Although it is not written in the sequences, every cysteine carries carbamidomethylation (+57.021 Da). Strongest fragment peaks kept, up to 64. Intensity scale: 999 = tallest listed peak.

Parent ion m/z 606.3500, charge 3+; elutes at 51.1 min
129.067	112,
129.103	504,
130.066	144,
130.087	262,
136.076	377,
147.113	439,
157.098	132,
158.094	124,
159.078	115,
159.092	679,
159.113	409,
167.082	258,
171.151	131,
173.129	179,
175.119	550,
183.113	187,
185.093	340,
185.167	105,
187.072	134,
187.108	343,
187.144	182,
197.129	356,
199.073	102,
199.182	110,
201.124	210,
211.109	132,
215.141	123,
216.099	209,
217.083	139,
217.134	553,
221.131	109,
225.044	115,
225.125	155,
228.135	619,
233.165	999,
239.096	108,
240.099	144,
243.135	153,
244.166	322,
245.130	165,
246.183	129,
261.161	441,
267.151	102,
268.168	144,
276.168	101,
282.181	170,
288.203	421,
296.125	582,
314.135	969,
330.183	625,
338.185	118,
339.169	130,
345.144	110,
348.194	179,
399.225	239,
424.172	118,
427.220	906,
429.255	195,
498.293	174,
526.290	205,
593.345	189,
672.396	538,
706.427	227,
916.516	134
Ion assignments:
147.113: y1
246.183: y2
672.396: y6
916.516: y8
261.161: b2
348.194: b3
129.103: y1-H2O
130.087: y1-NH3
330.183: b3-H2O
429.255: b4-H2O
233.165: a2
296.125: int(PSE-H2O)
314.135: int(PSE)
427.220: int(PSEL)
526.290: int(PSELV)
Interpretation: FLSVVQLNPFPSELVK - 0.90
Mods: none | Chemical formula: C87H137N19O23 | Theoretical neutral mass: 1816.0135 Da | Precursor mass error: +8.1 ppm | Backbone bonds with an ion: 6 of 15 | Protein: Prominin-2 (PROM2, Q8N271) | Species: Homo sapiens | Residues the ladder does not order: F1-L2, V4-N8, P9-F10, P11-L14

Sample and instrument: The sample originates from Homo sapiens. Digestion protease: trypsin. Fragmentation | HCD.